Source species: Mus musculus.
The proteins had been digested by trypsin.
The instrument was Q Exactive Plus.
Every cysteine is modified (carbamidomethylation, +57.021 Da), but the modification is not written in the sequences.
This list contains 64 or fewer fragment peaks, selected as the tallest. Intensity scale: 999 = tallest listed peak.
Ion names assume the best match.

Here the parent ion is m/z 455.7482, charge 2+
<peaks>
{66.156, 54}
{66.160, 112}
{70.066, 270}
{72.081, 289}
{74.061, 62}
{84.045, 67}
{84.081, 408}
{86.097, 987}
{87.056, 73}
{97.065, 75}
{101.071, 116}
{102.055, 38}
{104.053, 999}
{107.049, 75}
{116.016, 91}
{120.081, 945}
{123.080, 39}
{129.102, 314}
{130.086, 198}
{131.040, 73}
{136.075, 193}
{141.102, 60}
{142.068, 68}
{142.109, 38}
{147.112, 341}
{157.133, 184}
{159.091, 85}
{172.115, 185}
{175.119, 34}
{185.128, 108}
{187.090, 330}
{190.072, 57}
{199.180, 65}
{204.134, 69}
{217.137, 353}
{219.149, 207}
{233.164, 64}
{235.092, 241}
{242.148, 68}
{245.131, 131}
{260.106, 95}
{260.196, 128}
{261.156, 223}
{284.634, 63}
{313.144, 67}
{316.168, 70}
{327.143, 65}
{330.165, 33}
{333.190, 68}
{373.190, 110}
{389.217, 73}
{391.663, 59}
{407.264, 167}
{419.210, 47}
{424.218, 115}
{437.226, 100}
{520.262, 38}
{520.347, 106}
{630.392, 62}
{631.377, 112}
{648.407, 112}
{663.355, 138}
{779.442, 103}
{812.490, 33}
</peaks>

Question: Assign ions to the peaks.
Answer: 147.112 [y1 +K] | 260.196 [y2 +I] | 407.264 [y3 +F] | 520.347 [y4 +I] | 648.407 [y5 +Q] | 779.442 [y6 +M] | 129.102 [y1-18] | 130.086 [y1-17] | 631.377 [y5-17] | 235.092 [a2] | 242.148 [QI internal] | 260.106 [MQ internal] | 373.190 [MQI internal] | 389.217 [QIF internal] | 84.045 [Imm-Q-17] | 84.081 [Imm-K-17] | 86.097 [Imm-L/I] | 101.071 [Imm-Q] | 104.053 [Imm-M] | 120.081 [Imm-F]

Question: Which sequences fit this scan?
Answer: MMQIFIK (prob. 0.99)

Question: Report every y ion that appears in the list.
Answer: y1, y2, y3, y4, y5 and y6.

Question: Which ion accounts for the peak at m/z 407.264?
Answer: m/z 407.264 corresponds to y3, i.e. the last 3 residues (FIK), charge 1+.

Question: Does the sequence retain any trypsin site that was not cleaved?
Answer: The peptide contains none.